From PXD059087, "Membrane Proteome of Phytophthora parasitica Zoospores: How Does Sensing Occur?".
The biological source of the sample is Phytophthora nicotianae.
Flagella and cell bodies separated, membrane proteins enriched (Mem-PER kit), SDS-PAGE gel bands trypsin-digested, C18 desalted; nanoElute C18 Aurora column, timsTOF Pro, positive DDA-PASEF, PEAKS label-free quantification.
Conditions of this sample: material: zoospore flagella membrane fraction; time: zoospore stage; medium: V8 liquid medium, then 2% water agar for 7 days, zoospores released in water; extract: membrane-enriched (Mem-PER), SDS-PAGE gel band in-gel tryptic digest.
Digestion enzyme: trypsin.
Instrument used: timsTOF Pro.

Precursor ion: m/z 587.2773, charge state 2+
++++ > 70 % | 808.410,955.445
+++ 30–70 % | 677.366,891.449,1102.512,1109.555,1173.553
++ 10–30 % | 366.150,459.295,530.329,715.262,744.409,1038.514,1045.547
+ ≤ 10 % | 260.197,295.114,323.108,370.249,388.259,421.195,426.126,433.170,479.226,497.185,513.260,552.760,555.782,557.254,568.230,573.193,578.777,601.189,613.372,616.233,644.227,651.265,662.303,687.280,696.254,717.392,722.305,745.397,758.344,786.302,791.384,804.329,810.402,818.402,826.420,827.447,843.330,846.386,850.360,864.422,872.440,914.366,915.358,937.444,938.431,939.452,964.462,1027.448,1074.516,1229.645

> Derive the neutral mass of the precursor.
1172.540 Da, from (m/z − 1.00728) × 2.

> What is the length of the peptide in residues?
Number of residues: 10.

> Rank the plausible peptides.
1. AFM(ox)MM(ox)AAQIK (prob. 0.99)

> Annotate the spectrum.
y2+	260.197
internal FM(ox)	295.114
b3+	366.150
y3-H2O+	370.249
y3+	388.259
y4+	459.295
b4+	497.185
y5+	530.329
internal FM(ox)MM(ox)	573.193
y6-CH4SO+	613.372
a5+	616.233
b5+	644.227
b6-CH4SO+	651.265
y6+	677.366
b6+	715.262
b7-CH4SO+	722.305
y7-CH4SO+	744.409
b7+	786.302
y7-NH3+	791.384
y7+	808.410
b8-CH4SO+	850.360
y8-CH4SO+	891.449
b8+	914.366
y8-NH3+	938.431
y8+	955.445
b9+	1027.448
y9-CH4SO+	1038.514
y9+	1102.512
parent+	1173.553

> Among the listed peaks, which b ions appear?
b3, b4, b5, b6, b7, b8 and b9.